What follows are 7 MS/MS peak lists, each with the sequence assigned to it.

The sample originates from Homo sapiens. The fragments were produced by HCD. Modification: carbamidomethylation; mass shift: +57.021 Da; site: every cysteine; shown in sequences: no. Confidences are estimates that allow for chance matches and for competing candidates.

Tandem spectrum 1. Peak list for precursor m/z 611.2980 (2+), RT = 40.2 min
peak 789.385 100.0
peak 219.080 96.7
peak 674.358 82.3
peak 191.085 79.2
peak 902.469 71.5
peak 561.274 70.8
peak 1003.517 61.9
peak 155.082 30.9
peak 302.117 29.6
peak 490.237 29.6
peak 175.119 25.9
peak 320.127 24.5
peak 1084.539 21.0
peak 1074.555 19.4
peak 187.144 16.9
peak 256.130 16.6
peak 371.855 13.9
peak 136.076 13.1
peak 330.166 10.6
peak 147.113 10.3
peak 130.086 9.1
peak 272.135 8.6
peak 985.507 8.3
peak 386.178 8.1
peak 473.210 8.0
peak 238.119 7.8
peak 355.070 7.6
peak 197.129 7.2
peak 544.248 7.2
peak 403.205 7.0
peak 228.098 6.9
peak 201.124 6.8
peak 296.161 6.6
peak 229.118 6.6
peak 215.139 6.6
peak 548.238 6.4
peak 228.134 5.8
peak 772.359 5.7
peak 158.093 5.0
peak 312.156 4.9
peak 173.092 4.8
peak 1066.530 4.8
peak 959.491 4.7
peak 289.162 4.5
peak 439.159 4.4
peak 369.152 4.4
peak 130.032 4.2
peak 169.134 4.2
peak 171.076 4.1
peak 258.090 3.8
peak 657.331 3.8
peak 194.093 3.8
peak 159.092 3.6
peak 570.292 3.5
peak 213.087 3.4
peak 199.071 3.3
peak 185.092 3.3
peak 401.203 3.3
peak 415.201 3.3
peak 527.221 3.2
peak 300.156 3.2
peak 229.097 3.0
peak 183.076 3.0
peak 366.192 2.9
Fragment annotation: 155.082: b2-CH4SO, 158.093: y1-NH3, 173.092: int(AT), 175.119: y1, 187.144: int(TL-CO), 191.085: a2, 197.129: int(TL-H2O), 201.124: int(LD-CO), 215.139: int(TL), 219.080: b2, 229.118: int(LD), 256.130: b3-CH4SO, 272.135: y2-NH3, 289.162: y2, 300.156: int(DIA), 302.117: b3-H2O, 312.156: int(TLD-H2O), 320.127: b3, 330.166: int(TLD), 386.178: y3-NH3, 401.203: int(ATLD), 403.205: y3, 415.201: b4-H2O, 473.210: y4-NH3, 490.237: y4, 544.248: y5-NH3, 548.238: b5, 561.274: y5, 657.331: y6-NH3, 674.358: y6, 772.359: y7-NH3, 789.385: y7, 902.469: y8, 985.507: y9-H2O, 1003.517: y9, 1074.555: y10
Top hit: M[+15.9949]ATLDIASNNR, probability 0.99

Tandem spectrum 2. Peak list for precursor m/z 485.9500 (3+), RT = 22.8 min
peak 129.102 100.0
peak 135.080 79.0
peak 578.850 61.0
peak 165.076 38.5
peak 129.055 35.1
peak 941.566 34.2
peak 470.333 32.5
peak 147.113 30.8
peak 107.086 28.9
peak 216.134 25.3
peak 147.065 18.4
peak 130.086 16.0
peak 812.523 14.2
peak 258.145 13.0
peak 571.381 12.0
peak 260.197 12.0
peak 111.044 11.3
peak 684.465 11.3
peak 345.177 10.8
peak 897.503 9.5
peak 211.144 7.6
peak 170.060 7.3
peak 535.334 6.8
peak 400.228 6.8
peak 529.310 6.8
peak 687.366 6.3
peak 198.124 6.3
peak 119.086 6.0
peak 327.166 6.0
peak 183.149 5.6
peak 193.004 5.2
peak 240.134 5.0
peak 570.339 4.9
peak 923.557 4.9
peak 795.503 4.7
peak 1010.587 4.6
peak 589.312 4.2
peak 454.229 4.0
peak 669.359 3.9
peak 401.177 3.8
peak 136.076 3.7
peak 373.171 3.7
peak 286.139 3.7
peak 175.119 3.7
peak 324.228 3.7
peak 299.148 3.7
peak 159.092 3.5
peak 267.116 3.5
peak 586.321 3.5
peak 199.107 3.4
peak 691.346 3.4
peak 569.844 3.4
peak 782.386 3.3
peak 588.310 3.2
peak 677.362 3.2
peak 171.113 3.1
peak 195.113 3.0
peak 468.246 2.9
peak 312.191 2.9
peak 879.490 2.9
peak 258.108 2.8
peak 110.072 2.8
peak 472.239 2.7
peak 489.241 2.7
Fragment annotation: 129.102: y1-H2O, 130.086: y1-NH3, 147.113: y1, 258.145: b4++, 260.197: y2, 312.191: int(LTP), 324.228: int(PLI), 327.166: int(SKE-H2O), 345.177: int(SKE), 470.333: y4, 472.239: int(EQLT), 535.334: y9++, 569.844: y10-H2O++, 570.339: y10-NH3++, 571.381: y5, 578.850: y10++, 684.465: y6, 795.503: y7-NH3, 812.523: y7, 923.557: y8-H2O, 941.566: y8
Top hit: [+42.0106]-EKSKEQLTPLIK, probability 0.95

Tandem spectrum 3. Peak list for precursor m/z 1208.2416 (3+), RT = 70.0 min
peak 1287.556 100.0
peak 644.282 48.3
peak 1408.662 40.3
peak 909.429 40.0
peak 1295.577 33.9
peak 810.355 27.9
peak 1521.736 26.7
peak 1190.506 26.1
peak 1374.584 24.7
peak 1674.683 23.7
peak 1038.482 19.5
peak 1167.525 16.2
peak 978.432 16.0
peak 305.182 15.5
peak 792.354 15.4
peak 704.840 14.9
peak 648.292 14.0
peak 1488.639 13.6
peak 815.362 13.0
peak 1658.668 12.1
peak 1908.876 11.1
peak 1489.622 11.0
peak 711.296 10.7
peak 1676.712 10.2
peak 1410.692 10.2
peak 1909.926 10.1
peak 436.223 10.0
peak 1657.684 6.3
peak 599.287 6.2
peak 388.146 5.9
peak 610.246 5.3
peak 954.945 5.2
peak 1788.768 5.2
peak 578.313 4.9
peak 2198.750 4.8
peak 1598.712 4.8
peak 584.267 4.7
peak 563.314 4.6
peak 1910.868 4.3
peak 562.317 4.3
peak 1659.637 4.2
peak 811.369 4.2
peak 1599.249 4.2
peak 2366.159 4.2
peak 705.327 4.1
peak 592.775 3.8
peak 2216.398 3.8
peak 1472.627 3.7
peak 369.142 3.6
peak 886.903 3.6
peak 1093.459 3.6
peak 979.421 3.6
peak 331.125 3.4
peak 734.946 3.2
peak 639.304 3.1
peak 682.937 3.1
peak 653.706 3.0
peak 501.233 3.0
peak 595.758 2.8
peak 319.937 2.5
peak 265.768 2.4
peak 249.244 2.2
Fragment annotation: 305.182: y3, 331.125: int(ENS), 388.146: int(GENS), 436.223: y4, 595.758: y10++, 599.287: y5, 644.282: y11++, 711.296: y6-NH3, 815.362: y7, 978.432: y8, 1093.459: y9, 1190.506: y10, 1287.556: y11, 1374.584: y12, 1488.639: y13, 1657.684: y15-NH3, 1674.683: y15
Top hit: [+42.0106]-EKKDIDHETVVEEQIIGENSPPDYSEYMTGK, probability 0.90

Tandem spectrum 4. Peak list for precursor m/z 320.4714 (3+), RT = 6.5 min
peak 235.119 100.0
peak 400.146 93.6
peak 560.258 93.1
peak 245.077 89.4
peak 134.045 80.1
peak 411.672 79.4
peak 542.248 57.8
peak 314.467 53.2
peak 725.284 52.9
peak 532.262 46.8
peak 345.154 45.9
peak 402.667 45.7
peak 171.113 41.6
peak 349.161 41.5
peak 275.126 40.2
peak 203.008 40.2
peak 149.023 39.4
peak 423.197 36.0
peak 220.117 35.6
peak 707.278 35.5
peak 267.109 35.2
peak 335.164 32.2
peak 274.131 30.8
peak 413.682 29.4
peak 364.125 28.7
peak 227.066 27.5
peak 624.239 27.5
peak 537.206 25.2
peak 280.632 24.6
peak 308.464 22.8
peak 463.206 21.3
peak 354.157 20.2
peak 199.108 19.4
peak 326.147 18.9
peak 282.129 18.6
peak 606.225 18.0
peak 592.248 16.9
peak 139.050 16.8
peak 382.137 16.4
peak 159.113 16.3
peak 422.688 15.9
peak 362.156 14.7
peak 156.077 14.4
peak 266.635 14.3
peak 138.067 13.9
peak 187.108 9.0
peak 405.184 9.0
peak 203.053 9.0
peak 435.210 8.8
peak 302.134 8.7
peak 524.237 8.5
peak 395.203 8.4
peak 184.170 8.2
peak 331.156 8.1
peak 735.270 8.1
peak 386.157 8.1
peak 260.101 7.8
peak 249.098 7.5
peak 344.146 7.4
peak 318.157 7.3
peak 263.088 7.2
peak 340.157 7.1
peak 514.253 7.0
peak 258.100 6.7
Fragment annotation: 134.045: y1, 171.113: int(PT-CO), 199.108: int(PT), 235.119: b2, 245.077: y2-H2O, 249.098: int(HE-H2O), 260.101: y4-H2O++, 263.088: y2, 267.109: int(HE), 275.126: int(HH), 280.632: b5++, 314.467: precursor-H2O+++, 318.157: b3-H2O, 326.147: int(TSH), 340.157: b6-H2O++, 344.146: int(SHH-H2O), 349.161: b6++, 362.156: int(SHH), 382.137: y3-H2O, 395.203: a4, 400.146: y3, 402.667: y7-H2O++, 405.184: b4-H2O, 411.672: y7++, 413.682: b7++, 423.197: b4, 463.206: int(TSHH), 532.262: a5, 537.206: y4, 542.248: b5-H2O, 560.258: b5, 606.225: y5-H2O, 624.239: y5, 707.278: y6-H2O, 725.284: y6
Top hit: HPTSHHED, probability 0.99

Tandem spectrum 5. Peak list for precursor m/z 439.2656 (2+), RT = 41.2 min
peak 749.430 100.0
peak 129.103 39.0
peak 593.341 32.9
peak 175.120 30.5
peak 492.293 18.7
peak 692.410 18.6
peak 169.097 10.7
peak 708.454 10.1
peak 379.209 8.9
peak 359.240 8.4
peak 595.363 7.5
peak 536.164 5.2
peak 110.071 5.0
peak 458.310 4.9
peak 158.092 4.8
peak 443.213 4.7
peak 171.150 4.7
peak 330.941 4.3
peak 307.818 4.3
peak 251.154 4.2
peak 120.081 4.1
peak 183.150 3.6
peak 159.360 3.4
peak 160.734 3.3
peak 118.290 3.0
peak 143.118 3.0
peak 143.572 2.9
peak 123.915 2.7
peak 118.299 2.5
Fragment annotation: 120.081: immonium F, 158.092: y1-NH3, 169.097: b2-NH3, 175.120: y1, 379.209: y3, 492.293: y4, 593.341: y5, 692.410: y6, 749.430: y7
Top hit: KGVTLGFR, probability 0.99

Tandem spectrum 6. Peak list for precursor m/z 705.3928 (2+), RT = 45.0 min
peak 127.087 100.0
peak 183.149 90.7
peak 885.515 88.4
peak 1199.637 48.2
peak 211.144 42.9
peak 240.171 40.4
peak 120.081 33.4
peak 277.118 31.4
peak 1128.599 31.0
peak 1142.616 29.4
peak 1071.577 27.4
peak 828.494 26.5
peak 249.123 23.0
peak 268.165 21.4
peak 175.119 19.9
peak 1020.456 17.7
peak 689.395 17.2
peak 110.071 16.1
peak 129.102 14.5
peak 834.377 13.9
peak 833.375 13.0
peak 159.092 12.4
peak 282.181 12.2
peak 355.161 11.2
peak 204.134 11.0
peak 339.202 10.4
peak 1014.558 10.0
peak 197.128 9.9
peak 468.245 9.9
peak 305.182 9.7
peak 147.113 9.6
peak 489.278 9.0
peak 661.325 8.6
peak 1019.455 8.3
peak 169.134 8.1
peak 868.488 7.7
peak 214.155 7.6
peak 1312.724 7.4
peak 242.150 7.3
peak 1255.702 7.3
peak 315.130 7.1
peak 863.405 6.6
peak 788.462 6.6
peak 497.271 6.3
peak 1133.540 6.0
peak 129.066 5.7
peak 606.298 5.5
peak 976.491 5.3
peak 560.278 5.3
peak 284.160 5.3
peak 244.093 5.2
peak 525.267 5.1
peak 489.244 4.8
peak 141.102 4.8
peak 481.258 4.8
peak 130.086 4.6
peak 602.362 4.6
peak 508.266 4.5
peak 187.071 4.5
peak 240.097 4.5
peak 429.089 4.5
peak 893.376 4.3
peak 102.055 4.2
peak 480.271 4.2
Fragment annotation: 102.055: immonium E, 183.149: a2, 211.144: b2, 242.150: int(LAG), 244.093: int(GGE), 282.181: b3, 284.160: int(PVS), 315.130: int(AGGE), 339.202: b4, 489.278: y5, 497.271: a6, 525.267: b6, 602.362: y6, 689.395: y7, 788.462: y8, 868.488: y9-NH3, 885.515: y9, 1014.558: y10, 1071.577: y11, 1128.599: y12, 1199.637: y13, 1312.724: y14
Top hit: PLAGGEPVSLGSLRG, probability 0.99

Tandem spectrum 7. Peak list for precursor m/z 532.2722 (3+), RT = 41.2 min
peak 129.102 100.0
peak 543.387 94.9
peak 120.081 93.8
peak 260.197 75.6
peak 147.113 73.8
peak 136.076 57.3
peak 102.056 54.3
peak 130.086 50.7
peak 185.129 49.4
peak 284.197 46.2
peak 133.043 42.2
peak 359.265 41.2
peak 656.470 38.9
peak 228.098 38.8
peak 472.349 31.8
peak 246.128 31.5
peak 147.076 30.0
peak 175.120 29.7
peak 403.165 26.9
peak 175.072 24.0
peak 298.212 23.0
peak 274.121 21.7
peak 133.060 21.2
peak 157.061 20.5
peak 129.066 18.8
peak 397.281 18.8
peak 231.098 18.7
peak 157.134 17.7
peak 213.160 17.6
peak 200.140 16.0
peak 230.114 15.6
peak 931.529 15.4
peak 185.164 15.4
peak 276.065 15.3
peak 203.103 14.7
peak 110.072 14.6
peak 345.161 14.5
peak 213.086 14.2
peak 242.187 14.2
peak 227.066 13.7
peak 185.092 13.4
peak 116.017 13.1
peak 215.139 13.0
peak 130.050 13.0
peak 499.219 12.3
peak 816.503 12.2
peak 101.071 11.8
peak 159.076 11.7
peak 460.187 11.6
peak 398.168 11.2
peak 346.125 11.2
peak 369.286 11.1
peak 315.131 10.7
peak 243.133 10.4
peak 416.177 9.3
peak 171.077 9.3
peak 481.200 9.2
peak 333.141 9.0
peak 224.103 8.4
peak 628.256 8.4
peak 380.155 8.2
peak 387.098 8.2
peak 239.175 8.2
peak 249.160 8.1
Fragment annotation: 102.056: immonium E, 129.102: y1-H2O, 130.086: y1-NH3, 133.043: immonium C(cam), 147.076: a2, 147.113: y1, 157.061: b2-H2O, 175.072: b2, 228.098: b3-H2O, 242.187: y2-H2O, 260.197: y2, 284.197: int(ALV), 298.212: int(IAL), 315.131: b4-H2O, 333.141: b4, 345.161: int(CIA), 346.125: int(TED), 359.265: y3, 397.281: int(IALV), 416.177: b5-H2O, 460.187: int(DCIA), 472.349: y4, 543.387: y5, 656.470: y6, 816.503: y7, 931.529: y8
Top hit: SSASTTEDCIALVLK, probability 0.99